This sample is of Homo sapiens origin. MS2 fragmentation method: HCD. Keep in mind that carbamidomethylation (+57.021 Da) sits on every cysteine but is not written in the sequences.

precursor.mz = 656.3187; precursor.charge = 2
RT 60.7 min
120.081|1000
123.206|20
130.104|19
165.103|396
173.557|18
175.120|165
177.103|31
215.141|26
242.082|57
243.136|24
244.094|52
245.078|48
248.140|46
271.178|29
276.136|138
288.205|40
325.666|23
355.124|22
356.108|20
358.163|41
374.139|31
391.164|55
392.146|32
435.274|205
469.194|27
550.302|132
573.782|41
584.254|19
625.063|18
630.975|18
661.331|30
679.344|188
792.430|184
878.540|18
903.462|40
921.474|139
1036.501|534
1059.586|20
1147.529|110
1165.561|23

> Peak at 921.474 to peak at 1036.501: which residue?
Difference 115.027, in line with aspartate (D) (residue mass 115.027).

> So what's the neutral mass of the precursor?
Applying (m/z − 1.00728) × 2 yields 1310.623 Da.

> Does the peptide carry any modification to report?
Nope.

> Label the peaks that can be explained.
mz,ion
175.120,y1
288.205,y2
435.274,y3
550.302,y4
679.344,y5
792.430,y6
921.474,y7
1036.501,y8
276.136,b2
391.164,b3
271.178,y2-NH3
661.331,y5-H2O
903.462,y7-H2O
1147.529,y9-NH3
573.782,y9-H2O++
374.139,b3-NH3
248.140,a2
215.141,internal EI-CO
243.136,internal EI
244.094,internal QD
245.078,internal DE
358.163,internal DEI
392.146,internal EDF
120.081,F immonium

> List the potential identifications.
FQDEIEDFLR (prob. 99%)

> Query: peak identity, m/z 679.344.
The peak at m/z 679.344 comes from y5, that is, the last 5 residues (EDFLR), charge 1+.

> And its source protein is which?
E3 UFM1-protein ligase 1 (UFL1, O94874), residues 478 to 487.

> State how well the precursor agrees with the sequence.
theoretical_mz=656.3144; error=+6.5 ppm.

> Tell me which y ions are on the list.
y1, y2, y3, y4, y5, y6, y7 and y8.